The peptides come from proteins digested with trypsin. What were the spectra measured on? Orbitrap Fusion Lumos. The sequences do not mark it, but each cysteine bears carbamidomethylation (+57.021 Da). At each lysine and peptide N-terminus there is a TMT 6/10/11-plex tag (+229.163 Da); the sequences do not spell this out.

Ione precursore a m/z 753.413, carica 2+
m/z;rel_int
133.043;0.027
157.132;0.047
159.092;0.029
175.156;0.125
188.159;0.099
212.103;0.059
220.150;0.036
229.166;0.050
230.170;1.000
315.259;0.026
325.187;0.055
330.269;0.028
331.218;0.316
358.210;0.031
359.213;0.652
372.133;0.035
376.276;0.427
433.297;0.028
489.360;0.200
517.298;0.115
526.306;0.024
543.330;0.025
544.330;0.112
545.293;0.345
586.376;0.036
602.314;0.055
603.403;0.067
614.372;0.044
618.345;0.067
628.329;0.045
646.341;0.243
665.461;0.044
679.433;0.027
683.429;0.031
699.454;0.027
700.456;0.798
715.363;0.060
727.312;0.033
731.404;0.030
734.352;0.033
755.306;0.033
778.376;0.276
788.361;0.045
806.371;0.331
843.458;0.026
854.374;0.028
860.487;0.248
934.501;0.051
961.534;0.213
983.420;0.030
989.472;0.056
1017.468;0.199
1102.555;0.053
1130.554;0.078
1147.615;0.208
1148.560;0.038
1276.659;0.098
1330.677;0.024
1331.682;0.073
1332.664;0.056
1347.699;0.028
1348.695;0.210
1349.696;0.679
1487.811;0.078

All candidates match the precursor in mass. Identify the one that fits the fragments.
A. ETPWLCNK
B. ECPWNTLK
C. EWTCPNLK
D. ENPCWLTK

Option: C; peptide: EWTCPNLK. Looking at matched b and y ions, we get 4 for A, 6 for B, 13 for C and 5 for D.

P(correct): 99%
Peak labels: 230.170: cleaved tag, 700.456: y4, 359.213: b1, 376.276: y1, 545.293: b2, 806.371: b4, 331.218: a1, 778.376: a4, 860.487: y5, 646.341: b3, 961.534: y6, 1147.615: y7, 489.360: y2, 1017.468: b6, 517.298: a2, 1130.554: b7, 618.345: a3, 603.403: y3, 212.103: int PN, 989.472: a6, 325.187: int PNL, 1102.555: a7, 628.329: b3-H2O, 788.361: b4-H2O, 586.376: y3-NH3, 372.133: int CPN, 683.429: y4-NH3, 159.092: imm W, 133.043: imm C(cam), 843.458: y5-NH3